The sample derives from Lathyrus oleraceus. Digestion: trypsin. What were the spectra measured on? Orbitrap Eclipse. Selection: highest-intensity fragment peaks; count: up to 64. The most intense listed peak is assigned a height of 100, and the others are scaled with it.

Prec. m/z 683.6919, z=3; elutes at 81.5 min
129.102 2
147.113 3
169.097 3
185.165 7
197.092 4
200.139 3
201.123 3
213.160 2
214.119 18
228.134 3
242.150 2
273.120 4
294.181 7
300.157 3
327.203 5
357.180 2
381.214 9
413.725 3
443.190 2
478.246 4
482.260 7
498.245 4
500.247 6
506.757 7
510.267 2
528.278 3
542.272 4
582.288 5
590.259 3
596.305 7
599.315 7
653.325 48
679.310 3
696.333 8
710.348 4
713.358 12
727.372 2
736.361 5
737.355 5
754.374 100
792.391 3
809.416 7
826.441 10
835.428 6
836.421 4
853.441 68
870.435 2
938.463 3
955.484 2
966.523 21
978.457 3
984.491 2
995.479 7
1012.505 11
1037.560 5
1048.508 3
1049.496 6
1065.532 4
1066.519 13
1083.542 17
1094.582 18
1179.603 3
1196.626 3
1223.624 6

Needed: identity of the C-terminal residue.
Residue: lysine (K).

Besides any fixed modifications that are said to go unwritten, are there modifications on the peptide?
No, none to report.

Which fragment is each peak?
147.11 is y1, 294.18 is y2, 381.21 is y3, 482.26 is y4, 596.31 is y5, 653.33 is y6, 754.37 is y7, 853.44 is y8, 966.52 is y9, 1037.56 is y10, 1094.58 is y11, 1223.62 is y12, 214.12 is b2, 327.20 is b3, 528.28 is b5, 599.32 is b6, 713.36 is b7, 826.44 is b8, 955.48 is b9, 1012.51 is b10, 1083.54 is b11, 1196.63 is b12, 129.10 is y1-H2O, 736.36 is y7-H2O, 835.43 is y8-H2O, 836.42 is y8-NH3, 197.09 is b2-NH3, 510.27 is b5-H2O, 582.29 is b6-NH3, 696.33 is b7-NH3, 809.42 is b8-NH3, 938.46 is b9-NH3, 995.48 is b10-NH3, 1065.53 is b11-H2O, 1066.52 is b11-NH3, 1179.60 is b12-NH3, 185.17 is internal-LV-CO, 200.14 is internal-NL-CO, 201.12 is internal-LS, 213.16 is internal-LV, 228.13 is internal-NL, 242.15 is internal-GAL, 273.12 is internal-SNA, 300.16 is internal-LEG, 357.18 is internal-NLE

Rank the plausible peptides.
* VNLSNANLEGALVTGNTSFK (0.99)

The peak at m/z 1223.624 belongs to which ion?
At m/z 1223.624 the ion is y12, which denotes the last 12 residues (EGALVTGNTSFK), charge 1+.